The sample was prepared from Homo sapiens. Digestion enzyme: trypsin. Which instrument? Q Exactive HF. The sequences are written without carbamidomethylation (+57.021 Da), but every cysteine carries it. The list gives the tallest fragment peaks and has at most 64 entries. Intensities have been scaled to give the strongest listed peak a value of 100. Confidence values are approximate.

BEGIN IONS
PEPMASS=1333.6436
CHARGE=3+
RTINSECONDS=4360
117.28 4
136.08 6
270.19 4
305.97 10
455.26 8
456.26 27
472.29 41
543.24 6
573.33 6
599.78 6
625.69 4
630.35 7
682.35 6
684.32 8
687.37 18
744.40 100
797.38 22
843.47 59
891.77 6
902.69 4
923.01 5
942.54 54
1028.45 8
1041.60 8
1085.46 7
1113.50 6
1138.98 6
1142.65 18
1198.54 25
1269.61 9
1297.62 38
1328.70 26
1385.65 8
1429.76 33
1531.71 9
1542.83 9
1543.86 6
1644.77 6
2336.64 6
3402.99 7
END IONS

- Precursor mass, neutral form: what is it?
  3997.909 Da, found by subtracting 1.00728 from the m/z and multiplying the difference by 3.

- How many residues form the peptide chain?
  38 residues.

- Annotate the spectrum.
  {"y_4": 472.29, "y_5": 573.33, "y_6": 630.35, "y_7": 687.37, "y_8": 744.40, "y_9": 843.47, "y_10": 942.54, "y_11": 1041.60, "y_12": 1142.65, "y_14": 1328.70, "y_15": 1429.76, "y_16": 1542.83, "b_2": 270.19, "b_4": 456.26, "b_6": 682.35, "b_7": 797.38, "b_9": 1028.45, "b_10": 1085.46, "b_10++": 543.24, "b_11": 1198.54, "b_11++": 599.78, "b_12": 1297.62, "b_14": 1531.71, "y_4-NH3": 455.26, "b_13-NH3++": 684.32, "b_21-NH3++": 1138.98, "a_12": 1269.61, "imm. Y": 136.08}

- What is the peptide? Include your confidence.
  * RLGEPEDCAGIVSFLCSEDASYITGETVVVGGGTPSRL (99%)

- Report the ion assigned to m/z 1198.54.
  The ion b_11 gives the peak at m/z 1198.54; it corresponds to the first 11 residues (RLGEPEDCAGI), charge 1+.